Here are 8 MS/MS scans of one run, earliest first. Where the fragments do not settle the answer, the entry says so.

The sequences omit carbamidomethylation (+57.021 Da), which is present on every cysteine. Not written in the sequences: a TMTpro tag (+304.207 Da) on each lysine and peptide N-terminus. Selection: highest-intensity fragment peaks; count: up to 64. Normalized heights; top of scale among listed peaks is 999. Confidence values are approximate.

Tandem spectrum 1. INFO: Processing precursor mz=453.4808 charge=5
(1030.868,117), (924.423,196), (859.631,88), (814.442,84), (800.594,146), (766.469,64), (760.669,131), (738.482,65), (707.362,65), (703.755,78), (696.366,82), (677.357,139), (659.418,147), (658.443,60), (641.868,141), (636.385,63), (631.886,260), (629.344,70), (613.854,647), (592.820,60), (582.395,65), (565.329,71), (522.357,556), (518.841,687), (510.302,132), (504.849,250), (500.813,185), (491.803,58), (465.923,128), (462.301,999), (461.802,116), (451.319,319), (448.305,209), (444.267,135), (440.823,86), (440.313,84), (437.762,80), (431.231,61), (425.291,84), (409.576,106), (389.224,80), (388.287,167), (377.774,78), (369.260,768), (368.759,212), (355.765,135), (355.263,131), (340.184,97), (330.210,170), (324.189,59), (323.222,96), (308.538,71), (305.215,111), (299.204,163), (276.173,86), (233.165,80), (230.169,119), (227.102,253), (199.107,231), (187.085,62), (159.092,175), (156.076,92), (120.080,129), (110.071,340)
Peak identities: 451.319 y(1) +K; 522.357 y(2) +A; 659.418 y(3) +H; 330.210 y(3)++; 444.267 y(5)++ +VE; 500.813 y(6)++ +L; 565.329 y(7)++ +E; 613.854 y(8)++ +P; 409.576 y(8)+++; 369.260 b(1)++ +K; 462.301 b(2)++ +W; 518.841 b(3)++ +L; 631.886 b(5)++ +PE; 491.803 y(6)-H2O++; 199.107 int PE-CO; 227.102 int PE; 340.184 int LPE; 110.071 imm H; 159.092 imm W; 305.215 tag ion
Top hit: KWLPELVEHAK selected as M+1 99%

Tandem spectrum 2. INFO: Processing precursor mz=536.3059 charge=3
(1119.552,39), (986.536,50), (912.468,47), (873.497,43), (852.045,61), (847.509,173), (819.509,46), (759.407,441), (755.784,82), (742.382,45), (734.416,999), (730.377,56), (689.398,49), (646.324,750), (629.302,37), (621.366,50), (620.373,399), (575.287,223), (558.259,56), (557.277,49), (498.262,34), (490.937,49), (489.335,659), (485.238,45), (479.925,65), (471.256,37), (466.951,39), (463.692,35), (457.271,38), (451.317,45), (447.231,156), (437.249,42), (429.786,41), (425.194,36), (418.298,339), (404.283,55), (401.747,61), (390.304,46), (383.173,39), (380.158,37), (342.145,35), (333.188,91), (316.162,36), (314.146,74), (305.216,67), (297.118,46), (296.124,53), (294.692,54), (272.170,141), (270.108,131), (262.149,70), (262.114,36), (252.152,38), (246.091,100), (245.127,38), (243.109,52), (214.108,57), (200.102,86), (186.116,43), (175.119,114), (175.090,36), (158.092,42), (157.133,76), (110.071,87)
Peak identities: 175.119 y(1) +R; 262.149 y(2) +S; 333.188 y(3) +A; 447.231 y(4) +N; 575.287 y(5) +Q; 646.324 y(6) +A; 759.407 y(7) +L; 986.536 y(9) +NI; 418.298 b(1) +L; 489.335 b(2) +A; 620.373 b(3) +M; 734.416 b(4) +N; 847.509 b(5) +I; 158.092 y(1)-NH3; 245.127 y(2)-NH3; 316.162 y(3)-NH3; 557.277 y(5)-H2O; 558.259 y(5)-NH3; 629.302 y(6)-NH3; 742.382 y(7)-NH3; 390.304 a(1); 819.509 a(5); 200.102 int AQ; 243.109 int QN; 246.091 int MN; 314.146 int AQN; 305.216 tag ion
Top hit: LAMNILAQNASR selected as M+1 99%

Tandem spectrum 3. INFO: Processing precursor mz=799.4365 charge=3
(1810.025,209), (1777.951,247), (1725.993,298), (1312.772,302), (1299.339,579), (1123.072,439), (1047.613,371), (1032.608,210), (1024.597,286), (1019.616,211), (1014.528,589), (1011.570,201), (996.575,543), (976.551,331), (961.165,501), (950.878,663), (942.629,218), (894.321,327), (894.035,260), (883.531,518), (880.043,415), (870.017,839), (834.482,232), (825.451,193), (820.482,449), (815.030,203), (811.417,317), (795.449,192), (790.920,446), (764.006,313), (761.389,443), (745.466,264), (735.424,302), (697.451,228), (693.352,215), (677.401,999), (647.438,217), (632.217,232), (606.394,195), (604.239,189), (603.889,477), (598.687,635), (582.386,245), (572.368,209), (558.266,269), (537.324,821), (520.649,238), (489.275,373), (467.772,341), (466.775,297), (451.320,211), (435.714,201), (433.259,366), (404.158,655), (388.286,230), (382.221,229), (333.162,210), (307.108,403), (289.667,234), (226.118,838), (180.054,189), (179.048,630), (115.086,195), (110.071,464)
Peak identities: 179.048 y(1) +C; 307.108 y(3) +GA; 404.158 y(4) +P; 693.352 b(3) +LCD; 976.551 b(6) +LLG; 883.531 b(13)++
Top hit: LCDLLGVPRPQLVPQPGAC selected as M+2 40%

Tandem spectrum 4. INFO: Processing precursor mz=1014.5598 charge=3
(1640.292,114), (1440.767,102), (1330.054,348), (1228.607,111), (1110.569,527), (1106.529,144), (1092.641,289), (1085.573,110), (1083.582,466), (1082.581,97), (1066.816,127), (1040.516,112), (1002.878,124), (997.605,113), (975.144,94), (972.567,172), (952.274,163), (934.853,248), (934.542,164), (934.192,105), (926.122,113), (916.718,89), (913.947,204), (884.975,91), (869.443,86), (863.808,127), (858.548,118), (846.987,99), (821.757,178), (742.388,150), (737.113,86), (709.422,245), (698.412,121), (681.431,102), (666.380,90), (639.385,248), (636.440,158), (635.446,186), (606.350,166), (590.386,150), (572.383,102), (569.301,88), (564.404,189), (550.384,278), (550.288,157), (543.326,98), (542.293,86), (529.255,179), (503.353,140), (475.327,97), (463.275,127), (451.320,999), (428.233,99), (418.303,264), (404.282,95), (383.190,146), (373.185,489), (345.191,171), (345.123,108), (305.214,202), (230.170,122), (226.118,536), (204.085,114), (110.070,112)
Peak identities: 451.320 y(1) +K; 550.384 y(2) +V; 681.431 y(3) +M; 1083.582 y(7); 542.293 y(7)++; 742.388 y(11)++; 404.282 b(1) +V; 503.353 b(2) +V; 590.386 b(3) +S; 972.567 b(7); 569.301 y(8)-NH3++; 572.383 b(3)-H2O; 383.190 int PGID; 305.214 tag ion
Top hit: VVSPGIDLSGLTLQSNAPSSMMVK selected as M+2 85%

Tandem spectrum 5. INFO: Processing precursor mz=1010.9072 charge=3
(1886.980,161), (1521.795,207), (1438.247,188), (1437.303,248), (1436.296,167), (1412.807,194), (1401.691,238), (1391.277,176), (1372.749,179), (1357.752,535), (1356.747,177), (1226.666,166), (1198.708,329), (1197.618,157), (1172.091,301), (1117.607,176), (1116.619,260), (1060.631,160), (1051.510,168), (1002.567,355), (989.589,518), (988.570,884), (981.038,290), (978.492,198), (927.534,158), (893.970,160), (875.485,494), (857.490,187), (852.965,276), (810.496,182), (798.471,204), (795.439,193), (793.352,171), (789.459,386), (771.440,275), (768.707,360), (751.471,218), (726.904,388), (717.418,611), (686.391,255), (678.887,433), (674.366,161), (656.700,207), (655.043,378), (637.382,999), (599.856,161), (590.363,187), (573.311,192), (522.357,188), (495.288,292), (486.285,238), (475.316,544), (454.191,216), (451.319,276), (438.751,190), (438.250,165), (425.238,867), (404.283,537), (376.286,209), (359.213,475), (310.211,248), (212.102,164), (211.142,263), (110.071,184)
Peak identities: 451.319 y(1) +K; 522.357 y(2) +A; 637.382 y(3) +D; 1356.747 y(10); 678.887 y(10)++; 404.283 b(1) +V; 475.316 b(2) +A; 717.418 b(4) +NQ; 875.485 b(6) +AS; 988.570 b(7) +L; 1198.708 b(9) +PL; 1412.807 b(11) +VD; 927.534 y(6)-NH3; 726.904 y(11)-NH3++; 771.440 b(5)-NH3; 857.490 b(6)-H2O; 376.286 a(1); 310.211 int PLV; 425.238 int PLVD; 110.071 imm H; 1357.752 y(10) isotope
Top hit: VANQASLPLVDFIIQNGGHLDAK selected as M+2 99%

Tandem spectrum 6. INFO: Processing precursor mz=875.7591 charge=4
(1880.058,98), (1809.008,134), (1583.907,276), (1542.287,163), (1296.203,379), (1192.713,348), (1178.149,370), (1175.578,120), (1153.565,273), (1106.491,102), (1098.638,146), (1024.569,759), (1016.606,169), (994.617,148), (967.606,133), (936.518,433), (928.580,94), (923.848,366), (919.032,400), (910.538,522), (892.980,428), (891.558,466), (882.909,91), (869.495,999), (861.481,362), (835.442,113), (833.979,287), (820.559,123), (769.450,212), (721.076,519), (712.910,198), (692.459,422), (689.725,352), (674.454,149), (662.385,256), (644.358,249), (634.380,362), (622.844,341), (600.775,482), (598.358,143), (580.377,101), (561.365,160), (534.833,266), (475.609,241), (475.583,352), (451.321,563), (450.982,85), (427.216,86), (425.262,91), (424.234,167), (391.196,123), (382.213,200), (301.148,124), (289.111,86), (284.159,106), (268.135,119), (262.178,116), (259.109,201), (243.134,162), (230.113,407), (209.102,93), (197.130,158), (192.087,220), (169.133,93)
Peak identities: 451.321 y(1) +K; 692.459 y(3) +LQ; 891.558 y(5) +QA; 1192.713 y(8) +SIT; 967.606 b(3) +TKE; 598.358 b(5)++ +EV; 662.385 b(7)++ +AG; 712.910 b(8)++ +T; 769.450 b(9)++ +L; 833.979 b(10)++ +E; 869.495 b(11)++ +A; 919.032 b(12)++ +V; 561.365 y(2)-H2O; 820.559 b(2)-H2O; 1024.569 b(14)-H2O++; 1296.203 b(19)-NH3++; 230.113 int AGT; 301.148 int TQA
Top hit: TKEEVAGTLEAVQTIQSITQALQK selected as M+1 99%

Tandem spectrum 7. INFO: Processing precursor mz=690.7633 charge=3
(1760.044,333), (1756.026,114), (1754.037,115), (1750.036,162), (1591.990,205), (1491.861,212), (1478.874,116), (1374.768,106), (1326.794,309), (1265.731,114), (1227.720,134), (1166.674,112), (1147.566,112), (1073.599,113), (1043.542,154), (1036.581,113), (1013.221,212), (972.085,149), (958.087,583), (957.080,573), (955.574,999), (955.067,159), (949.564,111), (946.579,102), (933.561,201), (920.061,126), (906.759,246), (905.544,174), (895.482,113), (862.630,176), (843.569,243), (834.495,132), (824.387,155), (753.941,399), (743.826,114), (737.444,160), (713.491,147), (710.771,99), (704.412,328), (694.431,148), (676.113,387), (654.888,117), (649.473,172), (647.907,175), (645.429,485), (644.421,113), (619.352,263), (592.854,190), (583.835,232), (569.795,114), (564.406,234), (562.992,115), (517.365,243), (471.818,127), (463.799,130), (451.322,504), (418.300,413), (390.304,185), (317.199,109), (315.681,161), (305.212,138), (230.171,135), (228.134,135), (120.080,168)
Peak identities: 451.322 y(1) +K; 564.406 y(2) +L; 1227.720 y(9); 1326.794 y(10) +V; 418.300 b(1) +I; 517.365 b(2) +V; 645.429 b(3) +Q; 843.569 b(5) +VV; 1166.674 b(8) +TAE(+21.98); 654.888 y(10)-H2O++; 390.304 a(1)
Top hit: IVQVVTAEAVAVLK with a sodium ion in place of a proton (+21.982 Da); the site is not settled 90%

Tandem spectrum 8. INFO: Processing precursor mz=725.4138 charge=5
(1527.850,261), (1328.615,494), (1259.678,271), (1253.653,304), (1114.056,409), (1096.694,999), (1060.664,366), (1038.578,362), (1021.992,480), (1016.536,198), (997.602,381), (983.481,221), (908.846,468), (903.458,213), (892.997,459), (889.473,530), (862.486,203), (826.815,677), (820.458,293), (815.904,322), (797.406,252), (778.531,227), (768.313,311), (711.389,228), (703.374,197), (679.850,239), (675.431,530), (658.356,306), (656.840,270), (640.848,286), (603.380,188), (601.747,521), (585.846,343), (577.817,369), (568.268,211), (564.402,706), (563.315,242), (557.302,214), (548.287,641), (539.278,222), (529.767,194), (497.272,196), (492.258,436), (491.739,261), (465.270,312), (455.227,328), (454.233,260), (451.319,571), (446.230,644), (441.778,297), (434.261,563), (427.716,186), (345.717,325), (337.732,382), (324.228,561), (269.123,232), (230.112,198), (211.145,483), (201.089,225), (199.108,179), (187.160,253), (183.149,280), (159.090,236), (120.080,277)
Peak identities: 451.319 y(1) +K; 564.402 y(2) +L; 1060.664 y(7); 434.261 b(1) +E; 675.431 y(3)-NH3; 120.080 imm F
Top hit: EQYEQILAFVQGTVAEGAPIIPISAQLK selected as M+1 60%

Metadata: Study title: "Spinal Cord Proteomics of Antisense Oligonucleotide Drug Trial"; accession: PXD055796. In terms of species, the sample is from Homo sapiens. Post-mortem spinal cord tissue from C9orf72 ALS patients treated with the antisense oligonucleotide BIIB078, untreated C9orf72 ALS cases and controls was profiled by global proteomics to assess target engagement and proteome changes. Samples were TMT-multiplexed in two batches, each fractionated offline by high-pH reversed-phase chromatography. Urea lysis, LysC/trypsin digestion, HLB desalting, TMT labelling with a pooled internal standard per batch, high-pH reversed-phase offline fractionation, nano C18 180-min gradient, data-dependent HCD MS/MS on Orbitrap Astral. The sample: run type: fraction series; material: spinal cord tissue; extract: high-pH reversed-phase peptide fraction; fraction: 28. The peptides come from proteins digested with trypsin. The peptide ions were fragmented by HCD; the mass spectrometer was Orbitrap Astral.